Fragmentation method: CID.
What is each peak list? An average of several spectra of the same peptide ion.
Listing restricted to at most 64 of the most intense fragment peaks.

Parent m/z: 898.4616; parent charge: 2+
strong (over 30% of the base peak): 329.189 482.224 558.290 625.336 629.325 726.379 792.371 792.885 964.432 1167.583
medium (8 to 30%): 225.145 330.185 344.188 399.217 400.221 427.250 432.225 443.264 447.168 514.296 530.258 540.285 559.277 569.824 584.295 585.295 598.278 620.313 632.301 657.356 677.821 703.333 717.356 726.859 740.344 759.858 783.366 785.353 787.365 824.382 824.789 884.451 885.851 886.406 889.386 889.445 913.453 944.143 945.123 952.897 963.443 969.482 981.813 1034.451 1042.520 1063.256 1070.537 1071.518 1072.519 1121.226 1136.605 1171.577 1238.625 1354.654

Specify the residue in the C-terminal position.
Arginine, R.

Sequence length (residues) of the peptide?
17 residues long.

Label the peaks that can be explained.
| m/z | ion |
|---|---|
| 329.189 | y3 |
| 330.185 | int(VMV) |
| 400.221 | y4 |
| 443.264 | b4 |
| 540.285 | b5-H2O |
| 558.290 | b5 |
| 584.295 | y11²⁺ |
| 625.336 | y6 |
| 629.325 | b6 |
| 726.379 | b7 |
| 726.859 | y14²⁺ |
| 783.366 | y15-H2O²⁺ |
| 792.371 | y15²⁺ |
| 792.885 | y15²⁺ M+1 |
| 884.451 | b9 |
| 889.445 | precursor-H2O²⁺ |
| 969.482 | y9 |
| 1042.520 | a10 |
| 1070.537 | b10 |
| 1167.583 | y11 |
| 1171.577 | b11 |
| 1238.625 | y12 |

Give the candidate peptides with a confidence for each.
LVMVDAPTGWTPQAPGR, probability 99%

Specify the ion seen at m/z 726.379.
At m/z 726.379 the ion is b7, which denotes the first 7 residues (LVMVDAP), charge 1+.

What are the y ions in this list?
y3, y4, y6, y9, y11, y12, y14 and y15.

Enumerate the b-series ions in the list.
b4, b5, b6, b7, b9, b10 and b11.